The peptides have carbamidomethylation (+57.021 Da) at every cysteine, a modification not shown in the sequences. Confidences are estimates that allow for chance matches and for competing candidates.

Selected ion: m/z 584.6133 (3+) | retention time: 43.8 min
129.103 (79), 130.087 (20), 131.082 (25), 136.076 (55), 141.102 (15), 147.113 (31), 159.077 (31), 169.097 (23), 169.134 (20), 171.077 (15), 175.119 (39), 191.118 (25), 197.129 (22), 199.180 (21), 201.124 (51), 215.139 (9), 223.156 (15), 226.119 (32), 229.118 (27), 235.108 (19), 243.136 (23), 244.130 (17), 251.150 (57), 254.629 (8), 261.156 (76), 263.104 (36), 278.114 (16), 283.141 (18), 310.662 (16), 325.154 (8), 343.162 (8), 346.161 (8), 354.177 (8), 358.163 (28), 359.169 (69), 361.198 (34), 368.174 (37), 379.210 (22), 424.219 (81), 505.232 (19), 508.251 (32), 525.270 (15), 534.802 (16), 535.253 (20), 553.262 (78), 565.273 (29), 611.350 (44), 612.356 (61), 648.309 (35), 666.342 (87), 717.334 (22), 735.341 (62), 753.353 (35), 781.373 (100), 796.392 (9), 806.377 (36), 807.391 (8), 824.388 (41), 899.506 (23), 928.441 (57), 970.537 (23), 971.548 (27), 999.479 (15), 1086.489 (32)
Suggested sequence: HLQEGTSAFDIEYNK
Probability: 99%
Molecular formula: C77H114N20O27 | Backbone bonds with an ion: 12 of 14 | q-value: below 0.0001 | Protein: DUF507 domain-containing protein (MXAN_2634, Q1D920) | Location: 146-160 | Taxon: Myxococcus xanthus | Observed mass: 1750.818 Da
Peak labels:
y1: 147.11
y2: 261.16
y2^2+: 131.08
y3: 424.22
y4: 553.26
y5: 666.34
y6: 781.37
y7: 928.44
y8: 999.48
b2: 251.15
b3: 379.21
b4: 508.25
b4^2+: 254.63
b5: 565.27
b5^2+: 283.14
b7: 753.35
b8: 824.39
b10: 1086.49
y1-H2O: 129.10
y1-NH3: 130.09
y2-NH3: 244.13
y4-H2O: 535.25
b3-H2O: 361.20
b6-H2O: 648.31
b6-NH3^2+: 325.15
b7-H2O: 735.34
b7-H2O^2+: 368.17
b8-H2O: 806.38
a2: 223.16
a8: 796.39
int. GT: 159.08
int. DI-CO: 201.12
int. IE-CO: 215.14
int. DI: 229.12
int. FD-CO: 235.11
int. IE: 243.14
int. FD: 263.10
int. YN: 278.11
int. DIE: 358.16
int. FDIE: 505.23
immonium Y: 136.08

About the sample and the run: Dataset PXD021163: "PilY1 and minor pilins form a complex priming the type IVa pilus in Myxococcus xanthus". Sample species: Myxococcus xanthus DK 1622. Recorded for this sample: strain: DK1622 derivative. Digestion was done with trypsin. The spectra were recorded on Q Exactive.